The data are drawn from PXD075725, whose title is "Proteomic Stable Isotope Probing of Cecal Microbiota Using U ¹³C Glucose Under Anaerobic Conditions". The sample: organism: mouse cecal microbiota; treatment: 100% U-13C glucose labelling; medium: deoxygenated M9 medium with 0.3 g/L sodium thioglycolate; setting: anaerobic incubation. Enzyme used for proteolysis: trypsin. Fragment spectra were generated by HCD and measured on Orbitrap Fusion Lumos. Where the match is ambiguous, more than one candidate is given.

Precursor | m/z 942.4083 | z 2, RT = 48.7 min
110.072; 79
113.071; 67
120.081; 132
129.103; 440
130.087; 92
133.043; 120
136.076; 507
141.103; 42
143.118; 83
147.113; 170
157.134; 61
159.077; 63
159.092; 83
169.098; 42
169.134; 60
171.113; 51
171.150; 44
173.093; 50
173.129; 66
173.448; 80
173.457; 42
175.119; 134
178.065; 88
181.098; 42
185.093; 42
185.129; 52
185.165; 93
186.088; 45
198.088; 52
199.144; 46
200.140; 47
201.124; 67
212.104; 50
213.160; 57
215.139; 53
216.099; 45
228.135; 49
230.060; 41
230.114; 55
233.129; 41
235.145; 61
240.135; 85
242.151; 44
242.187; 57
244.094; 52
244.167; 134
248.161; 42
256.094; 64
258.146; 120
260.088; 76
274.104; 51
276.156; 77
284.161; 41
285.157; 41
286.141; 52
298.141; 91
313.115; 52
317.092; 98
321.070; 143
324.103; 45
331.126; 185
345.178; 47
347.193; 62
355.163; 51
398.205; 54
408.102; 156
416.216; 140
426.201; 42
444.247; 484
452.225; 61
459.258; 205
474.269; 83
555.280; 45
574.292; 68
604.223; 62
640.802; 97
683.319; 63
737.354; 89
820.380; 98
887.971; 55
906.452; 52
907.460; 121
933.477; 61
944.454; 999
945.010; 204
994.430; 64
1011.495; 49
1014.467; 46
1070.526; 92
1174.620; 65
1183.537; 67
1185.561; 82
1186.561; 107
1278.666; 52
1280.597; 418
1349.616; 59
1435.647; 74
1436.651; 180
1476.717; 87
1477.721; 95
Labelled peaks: [(175.119, "y1 +R"), (1011.495, "y8"), (1183.537, "y10 +GD"), (1280.597, "y11 +P"), (640.802, "y11^2+"), (1476.717, "y13 +PV"), (321.070, "b2 +C(cam)C(cam)"), (408.102, "b3 +S"), (604.223, "b5 +PV"), (133.043, "a1"), (136.076, "Imm-Y"), (1477.721, "y13 M+1")]
Likeliest peptide: C(cam)C(cam)SPVPGDEIC(cam)GYITR [90%]
Monoisotopic mass: 1882.8012 Da
Intensity explained: 19%
Backbone bonds with an ion: 6 of 15
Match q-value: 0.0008
Precursor neutral mass: 1882.802 Da
Residues the ladder does not order: P4-V5, G7-D8, E9-T15